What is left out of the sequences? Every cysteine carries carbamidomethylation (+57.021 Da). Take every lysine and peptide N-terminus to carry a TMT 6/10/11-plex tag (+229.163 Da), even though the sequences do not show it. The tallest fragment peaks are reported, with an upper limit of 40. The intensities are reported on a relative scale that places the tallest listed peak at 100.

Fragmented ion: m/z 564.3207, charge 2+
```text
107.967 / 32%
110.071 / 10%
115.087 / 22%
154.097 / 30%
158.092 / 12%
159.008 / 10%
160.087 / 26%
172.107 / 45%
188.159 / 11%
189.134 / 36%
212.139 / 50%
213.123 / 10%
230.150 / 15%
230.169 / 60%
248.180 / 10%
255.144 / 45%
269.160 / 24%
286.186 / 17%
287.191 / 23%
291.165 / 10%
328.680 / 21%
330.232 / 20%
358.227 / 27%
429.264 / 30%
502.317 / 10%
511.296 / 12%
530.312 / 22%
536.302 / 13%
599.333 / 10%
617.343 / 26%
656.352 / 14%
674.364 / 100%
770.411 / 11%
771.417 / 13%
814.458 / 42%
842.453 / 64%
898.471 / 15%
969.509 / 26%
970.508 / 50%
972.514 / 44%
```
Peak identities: 189.134: y1 +R(+14.02); 286.186: y2 +P; 511.296: y5 +GPA; 770.411: y8 +ATS; 287.191: b1 +G; 358.227: b2 +A; 429.264: b3 +A; 530.312: b4 +T; 617.343: b5 +S; 674.364: b6 +G; 771.417: b7 +P; 842.453: b8 +A; 172.107: y1-NH3; 269.160: y2-NH3; 599.333: b5-H2O; 656.352: b6-H2O; 330.232: a2; 502.317: a4; 814.458: a8; 230.169: tag ion
Suggested sequence: GAATSGPAPR(+14.02), probability 0.90
PTMs: methylation on R10
Bond coverage: 9 of 9
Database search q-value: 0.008
Species: Mus musculus
Order not shown by the fragments: none

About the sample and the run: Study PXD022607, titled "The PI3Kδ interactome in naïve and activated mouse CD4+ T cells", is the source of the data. The sample originates from Mus musculus. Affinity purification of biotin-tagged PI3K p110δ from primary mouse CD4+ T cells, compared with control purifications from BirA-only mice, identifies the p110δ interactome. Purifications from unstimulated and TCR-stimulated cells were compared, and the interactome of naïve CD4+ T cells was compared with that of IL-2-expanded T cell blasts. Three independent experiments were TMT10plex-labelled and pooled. Sample details: material: CD4+ T cell blasts; extract: streptavidin affinity purification; mixed: p110δ-AviTag vs control pull-down, unstimulated vs TCR-stimulated. The proteins had been digested by trypsin. Measured on Q Exactive Plus (HCD).